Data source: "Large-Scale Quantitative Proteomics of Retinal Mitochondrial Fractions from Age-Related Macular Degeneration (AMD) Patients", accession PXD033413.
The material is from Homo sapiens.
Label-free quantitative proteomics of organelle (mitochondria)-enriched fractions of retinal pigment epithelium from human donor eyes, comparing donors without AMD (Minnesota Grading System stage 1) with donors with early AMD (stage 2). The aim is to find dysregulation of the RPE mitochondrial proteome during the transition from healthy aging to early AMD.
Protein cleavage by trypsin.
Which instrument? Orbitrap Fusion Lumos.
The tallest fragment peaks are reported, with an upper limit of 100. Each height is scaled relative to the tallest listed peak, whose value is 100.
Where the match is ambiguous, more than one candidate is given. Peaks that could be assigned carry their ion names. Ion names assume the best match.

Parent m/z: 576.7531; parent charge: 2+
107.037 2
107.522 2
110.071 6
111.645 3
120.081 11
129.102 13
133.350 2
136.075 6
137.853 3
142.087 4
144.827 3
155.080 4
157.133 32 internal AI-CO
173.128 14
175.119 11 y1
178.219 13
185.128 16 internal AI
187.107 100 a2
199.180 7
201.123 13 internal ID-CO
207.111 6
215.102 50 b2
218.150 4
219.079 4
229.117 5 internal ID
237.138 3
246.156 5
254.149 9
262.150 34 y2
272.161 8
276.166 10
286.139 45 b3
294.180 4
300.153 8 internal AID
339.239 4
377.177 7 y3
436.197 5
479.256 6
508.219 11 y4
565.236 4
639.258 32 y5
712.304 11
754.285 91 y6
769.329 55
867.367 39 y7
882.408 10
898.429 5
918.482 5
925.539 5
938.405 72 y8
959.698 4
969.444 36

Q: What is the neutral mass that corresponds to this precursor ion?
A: 1151.492 Da. Working: subtract the proton mass 1.00728 from the m/z, then multiply by 2.

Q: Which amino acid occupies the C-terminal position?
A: Arginine, symbol R.

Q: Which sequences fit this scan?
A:
  DVAIDMMDSR - confident